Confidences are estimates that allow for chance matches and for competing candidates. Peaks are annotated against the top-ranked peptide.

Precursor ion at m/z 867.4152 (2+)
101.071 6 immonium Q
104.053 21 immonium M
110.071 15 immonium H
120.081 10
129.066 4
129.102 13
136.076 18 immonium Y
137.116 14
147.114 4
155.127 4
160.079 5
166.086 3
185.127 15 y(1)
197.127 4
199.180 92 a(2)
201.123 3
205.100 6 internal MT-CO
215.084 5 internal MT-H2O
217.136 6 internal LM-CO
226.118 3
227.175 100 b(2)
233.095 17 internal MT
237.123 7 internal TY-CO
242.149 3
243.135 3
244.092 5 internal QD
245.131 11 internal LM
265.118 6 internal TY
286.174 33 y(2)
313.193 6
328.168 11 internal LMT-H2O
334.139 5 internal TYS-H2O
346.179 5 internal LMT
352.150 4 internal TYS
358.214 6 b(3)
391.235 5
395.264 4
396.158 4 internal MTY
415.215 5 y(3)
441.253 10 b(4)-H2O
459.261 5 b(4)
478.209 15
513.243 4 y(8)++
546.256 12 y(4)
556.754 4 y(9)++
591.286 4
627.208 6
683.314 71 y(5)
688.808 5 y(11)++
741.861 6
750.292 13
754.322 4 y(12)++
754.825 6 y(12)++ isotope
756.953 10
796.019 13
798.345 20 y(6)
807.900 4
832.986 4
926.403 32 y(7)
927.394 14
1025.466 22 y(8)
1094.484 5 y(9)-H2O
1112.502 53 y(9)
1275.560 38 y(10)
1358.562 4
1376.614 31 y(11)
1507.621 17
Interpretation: ILMTYSVQDHMETR(+10)
How sure: 99%
Modified residues: a heavy SILAC label on R14
Chemical formula: C67[13C]6H118N16[15N]4O24S2
Calculated monoisotopic mass: 1732.8152 Da
Intensity explained: 78%
Bond coverage: 12 of 13
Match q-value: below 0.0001
Protein: Tyrosine-protein kinase BAZ1B (BAZ1B, Q9UIG0)
Location: 756-769

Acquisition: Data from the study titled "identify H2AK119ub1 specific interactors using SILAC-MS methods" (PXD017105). Origin (species): Homo sapiens. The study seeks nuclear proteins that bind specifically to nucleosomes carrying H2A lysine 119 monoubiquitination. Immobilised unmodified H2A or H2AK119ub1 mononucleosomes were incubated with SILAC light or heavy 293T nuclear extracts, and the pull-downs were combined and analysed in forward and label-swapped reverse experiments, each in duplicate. Experimental condition: strain: HEK293T; material: nuclear extract pull-down; extract: mononucleosome pull-down, in-gel digest; bait: H2AK119ub1 mononucleosome and unmodified H2A mononucleosome mixed. Proteins were cut into peptides with trypsin. The measurements used Q Exactive as the mass spectrometer and HCD for fragmentation.